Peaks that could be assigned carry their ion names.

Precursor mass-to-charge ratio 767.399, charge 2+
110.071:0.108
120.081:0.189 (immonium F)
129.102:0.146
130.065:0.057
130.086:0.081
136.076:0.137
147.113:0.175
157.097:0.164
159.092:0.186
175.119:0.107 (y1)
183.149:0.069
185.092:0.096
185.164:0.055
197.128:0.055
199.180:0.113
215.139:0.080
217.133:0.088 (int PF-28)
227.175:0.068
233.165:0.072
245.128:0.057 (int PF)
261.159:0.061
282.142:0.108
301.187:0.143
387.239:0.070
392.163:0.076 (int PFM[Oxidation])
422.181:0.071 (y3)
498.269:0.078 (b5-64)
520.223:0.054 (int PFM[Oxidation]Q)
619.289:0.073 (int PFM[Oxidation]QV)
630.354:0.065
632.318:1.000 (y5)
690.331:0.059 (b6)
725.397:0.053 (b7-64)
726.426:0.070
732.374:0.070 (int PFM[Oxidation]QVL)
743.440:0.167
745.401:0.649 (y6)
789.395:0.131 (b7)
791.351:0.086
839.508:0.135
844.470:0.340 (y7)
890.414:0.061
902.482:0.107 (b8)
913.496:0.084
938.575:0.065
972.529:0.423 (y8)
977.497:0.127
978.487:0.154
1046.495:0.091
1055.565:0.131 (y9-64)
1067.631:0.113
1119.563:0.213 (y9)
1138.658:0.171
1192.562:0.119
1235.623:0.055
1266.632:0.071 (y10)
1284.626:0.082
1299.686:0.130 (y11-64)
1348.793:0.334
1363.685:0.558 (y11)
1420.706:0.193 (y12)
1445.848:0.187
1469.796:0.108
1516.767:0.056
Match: LGPFM[Oxidation]QVLPIC[Carbamidomethyl]SR [99%]
Modifications: oxidation on M5 and carbamidomethylation on C11; Molecular formula: C68H112N18O18S2; Theoretical neutral mass: 1532.7843 Da; Matched intensity: 53%; Cleavages seen: 10 of 12; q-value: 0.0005; Observed mass: 1532.783 Da

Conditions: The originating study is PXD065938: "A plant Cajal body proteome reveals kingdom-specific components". organism=Nicotiana benthamiana. The sample: material: leaf nuclear fractions and isolated Cajal bodies; extract: fluorescence-activated sorted nuclei and particles, crosslink reversed; method: label-free, Orbitrap Exploris 480, top20 HCD; pooled peak list. The digesting enzyme was trypsin. Multiply charged fragments may be listed at their singly charged m/z, since the data were charge-deconvoluted.